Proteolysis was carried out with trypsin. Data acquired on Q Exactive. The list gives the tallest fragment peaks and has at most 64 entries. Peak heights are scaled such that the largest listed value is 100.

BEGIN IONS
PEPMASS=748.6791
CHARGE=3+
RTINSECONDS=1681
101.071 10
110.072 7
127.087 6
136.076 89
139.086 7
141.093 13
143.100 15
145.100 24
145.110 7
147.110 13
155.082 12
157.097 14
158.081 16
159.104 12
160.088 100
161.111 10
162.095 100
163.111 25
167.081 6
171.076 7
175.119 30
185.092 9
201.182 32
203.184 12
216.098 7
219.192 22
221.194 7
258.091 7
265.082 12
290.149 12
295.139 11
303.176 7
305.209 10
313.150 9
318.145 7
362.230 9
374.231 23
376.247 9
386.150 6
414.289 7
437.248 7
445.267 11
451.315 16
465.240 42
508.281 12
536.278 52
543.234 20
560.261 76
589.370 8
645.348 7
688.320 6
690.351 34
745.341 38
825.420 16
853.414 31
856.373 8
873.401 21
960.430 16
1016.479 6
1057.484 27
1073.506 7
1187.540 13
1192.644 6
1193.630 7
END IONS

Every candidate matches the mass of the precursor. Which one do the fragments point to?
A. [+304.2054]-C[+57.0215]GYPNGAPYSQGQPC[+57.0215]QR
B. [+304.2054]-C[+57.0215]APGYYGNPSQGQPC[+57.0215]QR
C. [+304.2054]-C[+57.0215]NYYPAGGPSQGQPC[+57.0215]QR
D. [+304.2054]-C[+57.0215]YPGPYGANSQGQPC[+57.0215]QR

B, that is, [+304.2054]-C[+57.0215]APGYYGNPSQGQPC[+57.0215]QR.

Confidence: very strong
Interpreted peaks: y1 (175.119), y2 (303.176), y4 (560.261), y5 (688.320), y6 (745.341), y7 (873.401), y8 (960.430), y9 (1057.484), b1 (465.240), b2 (536.278), b4 (690.351), b5 (853.414), b6 (1016.479), b7 (1073.506), b8 (1187.540), y4-NH3 (543.234), y7-NH3 (856.373), a1 (437.248), a2 (508.281), a5 (825.420), int. PG-CO (127.087), int. PG (155.082), int. PS-CO (157.097), int. PS-H2O (167.081), int. PS (185.092), int. SQ (216.098), int. PC[+57.0215] (258.091), int. PSQ-H2O (295.139), int. PSQ (313.150), int. PGY (318.145), int. QPC[+57.0215] (386.150), immonium Q (101.071), immonium Y (136.076)